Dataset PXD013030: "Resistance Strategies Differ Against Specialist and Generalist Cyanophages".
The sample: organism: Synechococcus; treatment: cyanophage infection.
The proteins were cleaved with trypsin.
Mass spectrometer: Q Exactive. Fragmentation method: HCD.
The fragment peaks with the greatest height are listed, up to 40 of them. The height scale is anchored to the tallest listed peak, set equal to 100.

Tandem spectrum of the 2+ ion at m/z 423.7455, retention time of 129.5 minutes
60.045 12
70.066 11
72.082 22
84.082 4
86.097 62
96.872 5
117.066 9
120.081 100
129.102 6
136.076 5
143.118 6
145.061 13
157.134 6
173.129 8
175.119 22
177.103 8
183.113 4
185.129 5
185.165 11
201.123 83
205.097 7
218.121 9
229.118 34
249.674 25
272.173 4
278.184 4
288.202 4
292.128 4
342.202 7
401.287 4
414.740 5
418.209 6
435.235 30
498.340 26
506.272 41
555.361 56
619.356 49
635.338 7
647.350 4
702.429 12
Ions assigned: 175.12 = y1 +R; 288.20 = y2 +I; 401.29 = y3 +L; 498.34 = y4 +P; 249.67 = y4++; 555.36 = y5 +G; 278.18 = y5++; 702.43 = y6 +F; 145.06 = b2 +SG; 292.13 = b3 +F; 60.05 = a1; 117.07 = a2; 414.74 = precursor-H2O++; 177.10 = GF-CO internal; 205.10 = GF internal; 70.07 = imm. P; 86.10 = imm. L/I; 120.08 = imm. F
Candidates, best first:
  SGFGPLIR (high)
Modifications: none | Theoretical neutral mass: 845.4759 Da | Precursor mass error: +0.6 ppm | Explained intensity: 52% | Cleavages seen: 6 of 7 | Neutral mass: 845.476 Da | Order taken from the database: S1-G2